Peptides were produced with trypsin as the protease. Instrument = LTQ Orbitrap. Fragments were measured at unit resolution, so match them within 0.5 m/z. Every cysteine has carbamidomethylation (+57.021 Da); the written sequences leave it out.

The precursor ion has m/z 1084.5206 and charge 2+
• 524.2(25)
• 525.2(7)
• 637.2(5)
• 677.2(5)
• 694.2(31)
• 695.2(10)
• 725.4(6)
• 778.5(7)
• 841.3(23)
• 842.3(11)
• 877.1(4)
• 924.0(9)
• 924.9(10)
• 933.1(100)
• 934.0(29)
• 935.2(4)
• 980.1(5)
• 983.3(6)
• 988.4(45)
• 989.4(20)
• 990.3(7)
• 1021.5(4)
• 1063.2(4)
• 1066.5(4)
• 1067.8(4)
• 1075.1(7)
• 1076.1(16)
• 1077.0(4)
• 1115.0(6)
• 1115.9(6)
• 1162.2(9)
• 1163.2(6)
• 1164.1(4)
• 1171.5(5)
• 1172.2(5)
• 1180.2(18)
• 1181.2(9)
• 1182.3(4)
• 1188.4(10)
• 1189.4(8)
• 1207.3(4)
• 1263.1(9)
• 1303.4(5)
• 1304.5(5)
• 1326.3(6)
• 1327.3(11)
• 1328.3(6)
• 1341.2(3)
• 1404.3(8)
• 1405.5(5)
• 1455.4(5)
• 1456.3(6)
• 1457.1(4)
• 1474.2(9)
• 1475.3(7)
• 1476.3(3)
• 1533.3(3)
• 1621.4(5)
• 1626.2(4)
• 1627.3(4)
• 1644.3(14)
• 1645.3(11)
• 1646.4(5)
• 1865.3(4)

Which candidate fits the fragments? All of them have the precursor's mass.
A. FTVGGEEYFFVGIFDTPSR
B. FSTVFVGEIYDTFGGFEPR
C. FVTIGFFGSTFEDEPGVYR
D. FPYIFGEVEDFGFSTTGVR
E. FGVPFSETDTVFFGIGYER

The answer is FGVPFSETDTVFFGIGYER, option E. b and y ions that find a matching peak: 0 for A, 2 for B, 0 for C, 1 for D and 15 for E.

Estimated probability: 99%
Fragment ions: [(524.2, "y4+"), (637.2, "y5+"), (694.2, "y6+"), (841.3, "y7+"), (988.4, "y8+"), (1188.4, "y10+"), (1303.4, "y11+"), (933.1, "y16++"), (980.1, "b9+"), (1180.2, "b11+"), (1327.3, "b12+"), (677.2, "y6-NH3+"), (1171.5, "y10-NH3+"), (924.0, "y16-H2O++"), (1063.2, "b10-H2O+"), (525.2, "y4+ 13C"), (695.2, "y6+ 13C"), (842.3, "y7+ 13C"), (989.4, "y8+ 13C"), (1181.2, "b11+ 13C"), (1189.4, "y10+ 13C"), (1328.3, "b12+ 13C")]